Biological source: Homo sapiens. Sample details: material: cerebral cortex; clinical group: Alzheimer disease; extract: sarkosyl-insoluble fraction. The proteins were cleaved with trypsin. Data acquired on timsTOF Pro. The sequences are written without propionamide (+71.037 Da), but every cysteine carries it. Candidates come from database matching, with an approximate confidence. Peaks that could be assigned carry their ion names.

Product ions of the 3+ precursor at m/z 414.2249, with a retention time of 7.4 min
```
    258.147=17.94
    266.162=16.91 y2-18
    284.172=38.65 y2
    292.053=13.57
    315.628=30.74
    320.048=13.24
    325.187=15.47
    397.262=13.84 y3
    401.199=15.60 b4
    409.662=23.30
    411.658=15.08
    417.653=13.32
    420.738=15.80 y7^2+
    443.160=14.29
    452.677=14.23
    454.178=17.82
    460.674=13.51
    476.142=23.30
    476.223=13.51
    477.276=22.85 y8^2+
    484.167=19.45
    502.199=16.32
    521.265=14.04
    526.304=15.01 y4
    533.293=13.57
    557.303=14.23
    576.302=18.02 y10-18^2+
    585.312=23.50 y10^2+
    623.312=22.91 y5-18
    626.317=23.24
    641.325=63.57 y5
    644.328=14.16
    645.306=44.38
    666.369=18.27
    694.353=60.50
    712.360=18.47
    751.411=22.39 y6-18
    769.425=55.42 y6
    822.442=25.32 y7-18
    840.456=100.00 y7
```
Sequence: ADTIAKN[+0.9840]ELHK (0.99)
Modified residues: deamidation on N7
Elemental formula: C53H89N15O19
Calculated monoisotopic mass: 1239.6459 Da
Backbone bonds with an ion: 8 of 10
Species: Homo sapiens
Stretches of unproven order: D2-T3, H10-K11